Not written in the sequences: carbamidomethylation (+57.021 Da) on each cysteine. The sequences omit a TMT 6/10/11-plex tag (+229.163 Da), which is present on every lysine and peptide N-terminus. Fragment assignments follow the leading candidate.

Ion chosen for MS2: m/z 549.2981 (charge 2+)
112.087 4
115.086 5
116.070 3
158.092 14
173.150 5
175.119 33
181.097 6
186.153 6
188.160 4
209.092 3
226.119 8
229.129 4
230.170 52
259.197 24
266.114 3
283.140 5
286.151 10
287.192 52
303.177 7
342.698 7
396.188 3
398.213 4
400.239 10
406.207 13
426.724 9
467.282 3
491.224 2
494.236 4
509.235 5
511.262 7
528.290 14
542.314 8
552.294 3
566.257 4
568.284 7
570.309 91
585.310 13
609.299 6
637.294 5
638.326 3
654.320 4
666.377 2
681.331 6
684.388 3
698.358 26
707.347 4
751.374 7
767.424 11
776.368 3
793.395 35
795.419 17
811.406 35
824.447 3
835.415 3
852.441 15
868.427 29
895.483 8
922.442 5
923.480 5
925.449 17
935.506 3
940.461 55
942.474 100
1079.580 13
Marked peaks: y1 175.119; y3 303.177; y5 528.290; y6 585.310; y7 698.358; y8 811.406; y8++ 406.207; b1 287.192; b2 400.239; b4 570.309; b6 795.419; b7 852.441; b8 923.480; y1-NH3 158.092; y2-NH3 229.129; y3-NH3 286.151; y5-NH3 511.262; y6-NH3 568.284; y7-NH3 681.331; b4-H2O 552.294; b7-NH3 835.415; a1 259.197; a4 542.314; a6 767.424; a7 824.447; a8 895.483; int PQ 226.119; int GPQ 283.140; int P[Oxidation]GPQ 396.188; int P[Oxidation]P[Oxidation]GPQ 509.235; int P[Oxidation]P[Oxidation]GPQG 566.257; Imm-R-NH3 112.087; intact tag 230.170
Peptide candidates:
1. GP[Oxidation]P[Oxidation]GPQGAR (fairly high)
Modified residues: oxidation on P2 and oxidation on P3; Formula: C43[13C]4H77N14[15N]O15; Theoretical neutral mass: 1096.5828 Da; Error: -1.1 ppm; Matched intensity: 59%; Cleavages seen: 7 of 8; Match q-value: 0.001; Neutral mass: 1096.582 Da; Order not shown by the fragments: P5-Q6

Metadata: Organism(s): Mus musculus. Organ cryosections UV-crosslinked (254 nm) or not, lysed, poly(A) RNPs captured on LNA2.T beads and RNase-eluted; SP3 digestion, TMT10plex labelling, high-pH fractionation; nano-LC C18 on Orbitrap Fusion Lumos, positive DDA. Sample conditions: strain: C57BL/6J; genotype: wild type. The protease used was trypsin. The mass spectrometer was Orbitrap Fusion Lumos.